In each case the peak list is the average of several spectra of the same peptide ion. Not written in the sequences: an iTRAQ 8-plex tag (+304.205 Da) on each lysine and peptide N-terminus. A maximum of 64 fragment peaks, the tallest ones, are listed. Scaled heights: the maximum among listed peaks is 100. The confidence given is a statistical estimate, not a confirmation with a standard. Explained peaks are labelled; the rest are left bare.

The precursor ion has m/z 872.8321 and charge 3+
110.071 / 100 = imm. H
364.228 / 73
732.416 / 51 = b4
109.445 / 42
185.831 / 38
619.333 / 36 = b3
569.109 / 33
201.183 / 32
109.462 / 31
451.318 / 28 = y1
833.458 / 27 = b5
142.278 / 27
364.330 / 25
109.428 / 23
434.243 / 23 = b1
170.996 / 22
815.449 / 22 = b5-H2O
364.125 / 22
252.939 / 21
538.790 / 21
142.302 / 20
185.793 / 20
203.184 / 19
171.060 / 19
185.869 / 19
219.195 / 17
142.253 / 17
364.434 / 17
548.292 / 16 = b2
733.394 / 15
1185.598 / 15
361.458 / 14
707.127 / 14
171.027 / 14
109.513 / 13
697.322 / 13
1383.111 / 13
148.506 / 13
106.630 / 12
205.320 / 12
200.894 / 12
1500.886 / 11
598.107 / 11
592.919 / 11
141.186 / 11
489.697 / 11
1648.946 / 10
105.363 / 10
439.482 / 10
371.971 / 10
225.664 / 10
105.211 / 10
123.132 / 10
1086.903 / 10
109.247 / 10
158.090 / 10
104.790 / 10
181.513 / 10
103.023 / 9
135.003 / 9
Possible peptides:
1. ENAITVGTQHALDPLTTVK [90%]
PTMs: only the fixed ones | Share of listed intensity explained: 25% | Species: Arabidopsis thaliana | Stretches of unproven order: V6-V18

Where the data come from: The sample analysed here came from Arabidopsis thaliana. Fragmentation by HCD.